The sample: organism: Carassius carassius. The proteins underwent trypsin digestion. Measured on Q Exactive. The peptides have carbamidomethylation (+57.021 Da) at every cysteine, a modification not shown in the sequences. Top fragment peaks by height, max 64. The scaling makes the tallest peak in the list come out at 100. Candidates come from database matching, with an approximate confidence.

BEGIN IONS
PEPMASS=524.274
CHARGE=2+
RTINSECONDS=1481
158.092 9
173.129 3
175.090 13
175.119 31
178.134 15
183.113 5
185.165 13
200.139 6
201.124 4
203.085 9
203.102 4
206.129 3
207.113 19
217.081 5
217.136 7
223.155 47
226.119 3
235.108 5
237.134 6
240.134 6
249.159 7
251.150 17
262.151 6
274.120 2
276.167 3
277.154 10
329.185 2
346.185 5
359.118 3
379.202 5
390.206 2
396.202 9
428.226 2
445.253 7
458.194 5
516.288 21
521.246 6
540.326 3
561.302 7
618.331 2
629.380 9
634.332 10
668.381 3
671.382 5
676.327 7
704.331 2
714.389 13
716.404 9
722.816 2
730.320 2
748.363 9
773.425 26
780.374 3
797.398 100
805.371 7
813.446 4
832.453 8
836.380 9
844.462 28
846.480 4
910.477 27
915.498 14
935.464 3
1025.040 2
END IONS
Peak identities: y1 +R at 175.119 | y4 +ASG at 390.206 | y5 +M at 521.246 | y6 +L at 634.332 | y7 +Y at 797.398 | y8 +I at 910.477 | b2 +HI at 251.150 | y1-NH3 at 158.092 | y7-NH3 at 780.374 | b3-H2O at 396.202 | a2 at 223.155 | internal-MA-CO at 175.090 | internal-MA at 203.085 | internal-IY-CO at 249.159 | internal-IY at 277.154
Sequence: HIYLMASGR (0.99)
Modified residues: none
Formula: C46H74N14O12S
Calculated monoisotopic mass: 1046.5331 Da
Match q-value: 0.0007
Measured neutral mass: 1046.533 Da
Order not shown by the fragments: A6-G8